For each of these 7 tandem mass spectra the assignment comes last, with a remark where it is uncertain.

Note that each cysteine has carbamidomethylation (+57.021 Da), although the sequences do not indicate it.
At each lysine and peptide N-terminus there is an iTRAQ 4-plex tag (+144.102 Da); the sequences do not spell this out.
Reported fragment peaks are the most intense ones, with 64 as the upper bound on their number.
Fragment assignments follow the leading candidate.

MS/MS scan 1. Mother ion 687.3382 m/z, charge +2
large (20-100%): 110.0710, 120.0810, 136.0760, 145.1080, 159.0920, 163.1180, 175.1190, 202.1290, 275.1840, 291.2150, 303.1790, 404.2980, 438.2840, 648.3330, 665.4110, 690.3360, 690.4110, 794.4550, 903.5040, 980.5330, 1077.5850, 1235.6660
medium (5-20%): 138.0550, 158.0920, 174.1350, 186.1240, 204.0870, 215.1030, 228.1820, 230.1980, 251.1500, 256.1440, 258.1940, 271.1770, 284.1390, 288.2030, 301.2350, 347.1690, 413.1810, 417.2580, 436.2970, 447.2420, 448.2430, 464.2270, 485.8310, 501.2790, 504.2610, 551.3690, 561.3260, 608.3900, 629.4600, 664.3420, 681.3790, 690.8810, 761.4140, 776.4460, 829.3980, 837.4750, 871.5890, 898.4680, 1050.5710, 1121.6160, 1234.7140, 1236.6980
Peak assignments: none made
Best match: no peptide assigned
Observed mass: 1372.662 Da

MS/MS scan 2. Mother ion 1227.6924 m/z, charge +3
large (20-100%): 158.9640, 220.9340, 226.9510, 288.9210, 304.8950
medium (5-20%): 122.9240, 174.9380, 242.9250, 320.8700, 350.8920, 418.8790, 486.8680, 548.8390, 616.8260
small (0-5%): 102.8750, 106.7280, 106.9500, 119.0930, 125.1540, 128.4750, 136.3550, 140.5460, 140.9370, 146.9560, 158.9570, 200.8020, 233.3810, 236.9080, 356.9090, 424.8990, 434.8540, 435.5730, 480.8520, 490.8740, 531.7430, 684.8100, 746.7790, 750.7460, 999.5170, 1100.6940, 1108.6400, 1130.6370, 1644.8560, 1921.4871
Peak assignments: none made
Best match: unknown
Observed mass: 3680.055 Da

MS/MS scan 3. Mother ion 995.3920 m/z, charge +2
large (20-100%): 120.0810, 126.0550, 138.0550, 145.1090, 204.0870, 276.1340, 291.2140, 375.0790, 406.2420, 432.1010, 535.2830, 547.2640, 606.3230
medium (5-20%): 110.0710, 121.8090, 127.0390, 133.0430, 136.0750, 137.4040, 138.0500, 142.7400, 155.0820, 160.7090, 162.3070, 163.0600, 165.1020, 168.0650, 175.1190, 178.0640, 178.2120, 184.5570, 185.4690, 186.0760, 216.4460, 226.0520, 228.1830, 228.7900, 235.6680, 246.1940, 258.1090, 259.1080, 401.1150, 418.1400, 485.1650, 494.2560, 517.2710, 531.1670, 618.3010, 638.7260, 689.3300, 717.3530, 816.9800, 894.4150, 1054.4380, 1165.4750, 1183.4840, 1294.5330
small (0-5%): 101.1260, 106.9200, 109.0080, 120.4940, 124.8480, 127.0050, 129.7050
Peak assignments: none made
Best match: unknown
Observed mass: 1988.769 Da

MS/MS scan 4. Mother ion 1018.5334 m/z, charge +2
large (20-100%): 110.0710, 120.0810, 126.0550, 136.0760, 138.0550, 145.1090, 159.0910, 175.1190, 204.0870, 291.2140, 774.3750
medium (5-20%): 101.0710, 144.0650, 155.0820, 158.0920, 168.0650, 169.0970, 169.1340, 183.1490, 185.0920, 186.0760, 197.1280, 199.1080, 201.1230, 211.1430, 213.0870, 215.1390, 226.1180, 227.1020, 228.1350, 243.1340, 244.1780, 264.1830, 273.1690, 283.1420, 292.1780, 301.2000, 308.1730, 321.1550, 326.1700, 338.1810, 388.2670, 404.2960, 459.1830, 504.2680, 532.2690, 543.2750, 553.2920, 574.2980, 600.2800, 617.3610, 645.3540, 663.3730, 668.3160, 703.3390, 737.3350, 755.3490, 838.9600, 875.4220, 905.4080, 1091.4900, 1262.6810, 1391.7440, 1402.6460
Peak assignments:
101.07  imm(Q)
120.08  imm(F)
145.11  whole tag
158.09  y1-NH3
175.12  y1
273.17  b1
532.27  b3
617.36  a4
645.35  b4
1262.68  y11
Best match: QMQLENVSVALEFLDR
Reliability: more likely than not
Observed mass: 2035.052 Da

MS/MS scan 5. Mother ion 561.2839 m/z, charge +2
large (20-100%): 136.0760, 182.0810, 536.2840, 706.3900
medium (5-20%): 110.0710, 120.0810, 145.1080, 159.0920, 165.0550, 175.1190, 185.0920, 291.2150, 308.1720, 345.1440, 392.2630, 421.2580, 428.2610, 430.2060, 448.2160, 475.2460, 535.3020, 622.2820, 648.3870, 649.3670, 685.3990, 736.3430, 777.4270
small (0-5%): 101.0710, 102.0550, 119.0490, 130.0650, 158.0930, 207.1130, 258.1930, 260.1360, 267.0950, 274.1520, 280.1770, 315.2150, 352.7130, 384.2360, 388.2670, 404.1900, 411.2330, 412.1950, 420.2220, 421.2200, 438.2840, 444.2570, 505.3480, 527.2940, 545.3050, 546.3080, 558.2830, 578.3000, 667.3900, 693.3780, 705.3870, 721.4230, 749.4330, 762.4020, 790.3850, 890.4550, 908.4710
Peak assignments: none made
Best match: unidentified
Observed mass: 1120.553 Da

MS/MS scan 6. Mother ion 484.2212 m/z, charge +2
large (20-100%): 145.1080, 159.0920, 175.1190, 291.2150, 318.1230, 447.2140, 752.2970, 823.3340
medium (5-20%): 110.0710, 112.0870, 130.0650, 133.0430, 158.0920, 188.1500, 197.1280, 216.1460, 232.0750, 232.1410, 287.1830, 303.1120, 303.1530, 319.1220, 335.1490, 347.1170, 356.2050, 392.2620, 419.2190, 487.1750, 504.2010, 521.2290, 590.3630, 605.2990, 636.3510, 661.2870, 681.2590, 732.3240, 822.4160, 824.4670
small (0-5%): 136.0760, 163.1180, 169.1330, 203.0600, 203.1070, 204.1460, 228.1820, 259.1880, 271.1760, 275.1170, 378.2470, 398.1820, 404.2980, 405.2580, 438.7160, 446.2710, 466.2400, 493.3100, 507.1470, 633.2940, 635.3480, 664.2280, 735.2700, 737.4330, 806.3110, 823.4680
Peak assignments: none made
Best match: no reliable match
Observed mass: 966.428 Da

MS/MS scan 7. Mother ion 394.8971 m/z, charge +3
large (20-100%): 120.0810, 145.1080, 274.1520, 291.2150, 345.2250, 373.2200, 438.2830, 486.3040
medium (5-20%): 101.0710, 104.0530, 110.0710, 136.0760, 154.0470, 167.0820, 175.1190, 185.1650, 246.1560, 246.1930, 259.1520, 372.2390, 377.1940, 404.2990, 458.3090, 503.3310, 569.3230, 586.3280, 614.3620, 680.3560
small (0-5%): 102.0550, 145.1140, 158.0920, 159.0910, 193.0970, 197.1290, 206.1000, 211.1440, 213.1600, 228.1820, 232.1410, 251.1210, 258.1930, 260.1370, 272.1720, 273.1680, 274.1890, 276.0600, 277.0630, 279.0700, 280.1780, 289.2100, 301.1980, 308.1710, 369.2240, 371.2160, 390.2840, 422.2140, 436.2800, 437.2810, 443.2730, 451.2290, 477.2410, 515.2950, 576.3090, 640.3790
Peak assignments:
101.07  imm(Q)
102.06  imm(E)
104.05  imm(M)
120.08  imm(F)
145.11  whole tag
185.17  VI-CO internal
213.16  VI internal
246.16  a1
274.15  b1
274.19  y1-NH3
291.22  y1
345.23  a2
373.22  b2
438.28  y2
458.31  a3
486.30  b3
569.32  y3
614.36  b4
680.36  y4-NH3
Best match: EVIQMFK
Reliability: highly likely
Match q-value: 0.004 | Observed mass: 1181.669 Da | Stretches of unproven order: none

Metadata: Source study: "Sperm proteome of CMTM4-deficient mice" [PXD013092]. Species sampled: Mus musculus. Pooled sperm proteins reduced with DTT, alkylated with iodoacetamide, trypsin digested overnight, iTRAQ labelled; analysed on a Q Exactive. The sample: material: sperm; itraq mix: Cmtm4 knockout and wild type. The sample was digested using trypsin. Spectrometer: Q Exactive.